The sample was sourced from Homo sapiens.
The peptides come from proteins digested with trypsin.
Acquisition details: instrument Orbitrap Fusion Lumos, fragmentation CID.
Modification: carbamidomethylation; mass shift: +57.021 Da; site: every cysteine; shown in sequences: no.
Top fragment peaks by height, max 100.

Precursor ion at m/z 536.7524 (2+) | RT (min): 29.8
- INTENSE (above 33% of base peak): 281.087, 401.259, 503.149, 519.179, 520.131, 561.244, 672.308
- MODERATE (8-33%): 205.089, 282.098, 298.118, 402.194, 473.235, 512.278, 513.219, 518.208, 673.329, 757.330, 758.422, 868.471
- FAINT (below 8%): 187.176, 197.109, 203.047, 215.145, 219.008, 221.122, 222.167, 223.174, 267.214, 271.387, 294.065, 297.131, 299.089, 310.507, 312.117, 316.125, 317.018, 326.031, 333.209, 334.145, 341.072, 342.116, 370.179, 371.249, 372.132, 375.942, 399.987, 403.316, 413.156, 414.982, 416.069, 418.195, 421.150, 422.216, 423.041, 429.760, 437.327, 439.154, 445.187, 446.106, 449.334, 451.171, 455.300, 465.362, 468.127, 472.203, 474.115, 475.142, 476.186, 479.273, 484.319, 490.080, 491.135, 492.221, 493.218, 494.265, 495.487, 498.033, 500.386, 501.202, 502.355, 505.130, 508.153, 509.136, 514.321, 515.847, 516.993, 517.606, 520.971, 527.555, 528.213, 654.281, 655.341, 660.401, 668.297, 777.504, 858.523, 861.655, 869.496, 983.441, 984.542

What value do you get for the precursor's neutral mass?
(m/z − 1.00728) × 2 = 1071.490 Da.

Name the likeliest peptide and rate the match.
DSLPVCPVDA (near certain, 98%)

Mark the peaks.
205.09 [y2] | 494.27 [b5-H2O] | 512.28 [b5] | 561.24 [y5] | 654.28 [b6-H2O] | 672.31 [b6] | 757.33 [y7] | 983.44 [b9]

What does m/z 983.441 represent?
The peak at m/z 983.441 belongs to b9, i.e. the first 9 residues (DSLPVCPVD), charge 1+.